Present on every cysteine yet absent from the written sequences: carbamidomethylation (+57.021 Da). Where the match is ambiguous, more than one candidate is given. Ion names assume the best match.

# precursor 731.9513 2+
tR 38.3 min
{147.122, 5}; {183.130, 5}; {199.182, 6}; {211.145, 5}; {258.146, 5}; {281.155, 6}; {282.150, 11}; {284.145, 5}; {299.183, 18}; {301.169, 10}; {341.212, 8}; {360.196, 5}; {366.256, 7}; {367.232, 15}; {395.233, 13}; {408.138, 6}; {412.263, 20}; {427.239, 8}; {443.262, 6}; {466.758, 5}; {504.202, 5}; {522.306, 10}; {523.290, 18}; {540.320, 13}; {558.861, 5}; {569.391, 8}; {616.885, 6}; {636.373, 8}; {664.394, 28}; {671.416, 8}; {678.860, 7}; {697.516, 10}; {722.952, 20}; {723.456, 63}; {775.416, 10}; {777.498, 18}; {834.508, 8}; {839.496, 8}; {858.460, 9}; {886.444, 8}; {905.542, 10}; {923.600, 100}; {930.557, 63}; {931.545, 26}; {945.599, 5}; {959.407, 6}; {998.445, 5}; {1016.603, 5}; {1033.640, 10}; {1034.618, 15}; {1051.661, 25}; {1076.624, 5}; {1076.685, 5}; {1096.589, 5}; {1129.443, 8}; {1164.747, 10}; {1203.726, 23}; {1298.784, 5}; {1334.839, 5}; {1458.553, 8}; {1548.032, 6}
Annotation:
- 923.600: y8
- 1051.661: y9 +Q
- 1164.747: y10 +L
- 1334.839: y12 +GL
- 412.263: b4
- 540.320: b5 +Q
- 1203.726: b11
- 1033.640: y9-H2O
- 282.150: b3-NH3
- 395.233: b4-NH3
- 522.306: b5-H2O
- 523.290: b5-NH3
- 1298.784: b12-H2O
- 722.952: precursor-H2O^2+
- 723.456: precursor-NH3^2+
Best match: QGLLQPEKPIVLK
Probability: 0.60
Not ruled out: QGILQPEKPIVLK (0.30)
Precursor neutral mass: 1461.888 Da

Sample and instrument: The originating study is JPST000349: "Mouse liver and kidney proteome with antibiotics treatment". The biological source of the sample is Mus musculus. Protease used: trypsin. Measurements were performed with TripleTOF 5600 as the instrument.